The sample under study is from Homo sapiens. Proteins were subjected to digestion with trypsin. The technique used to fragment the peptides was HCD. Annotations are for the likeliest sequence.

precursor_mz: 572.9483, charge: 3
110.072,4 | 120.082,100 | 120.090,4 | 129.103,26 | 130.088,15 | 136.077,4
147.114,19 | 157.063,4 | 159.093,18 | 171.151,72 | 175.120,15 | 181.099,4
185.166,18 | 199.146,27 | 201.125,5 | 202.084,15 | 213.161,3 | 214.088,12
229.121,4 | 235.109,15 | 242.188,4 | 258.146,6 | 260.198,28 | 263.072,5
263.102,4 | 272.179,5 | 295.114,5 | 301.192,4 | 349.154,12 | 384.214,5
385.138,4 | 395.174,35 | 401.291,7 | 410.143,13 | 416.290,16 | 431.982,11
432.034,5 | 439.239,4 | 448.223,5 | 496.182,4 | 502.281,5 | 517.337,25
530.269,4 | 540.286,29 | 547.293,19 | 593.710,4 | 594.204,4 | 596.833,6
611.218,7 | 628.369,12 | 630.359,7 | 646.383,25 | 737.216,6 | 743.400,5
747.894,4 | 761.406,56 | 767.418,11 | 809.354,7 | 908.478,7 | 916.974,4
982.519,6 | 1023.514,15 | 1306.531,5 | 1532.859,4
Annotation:
  120.08 immonium F
  129.10 y1-H2O
  130.09 y1-NH3
  147.11 y1
  171.15 a2
  185.17 int VL-CO
  199.15 b2
  202.08 int SN
  213.16 int VL
  235.11 int DF-CO
  242.19 y2-H2O
  258.15 int TGV
  260.20 y2
  263.07 int M(ox)D
  263.10 int DF
  295.11 int FM(ox)
  349.15 int SNF
  410.14 int FM(ox)D
  416.29 y4
  448.22 int VSNF
  517.34 y5
  530.27 b5-NH3
  547.29 b5
  628.37 y6-H2O
  646.38 y6
  743.40 y7-H2O
  761.41 y7
  809.35 b7
  908.48 y8
  1023.51 y9
First choice: VVSNFM(ox)DFDETGVLK
Certainty: near certain, 99%
PTMs: oxidation on M6
Theoretical neutral mass: 1715.8076 Da
Error: +9.0 ppm
Share of listed intensity explained: 69%
From protein: Cytosolic 5'-nucleotidase 3A (NT5C3A, Q9H0P0)
Location: 226-240
Organism: Homo sapiens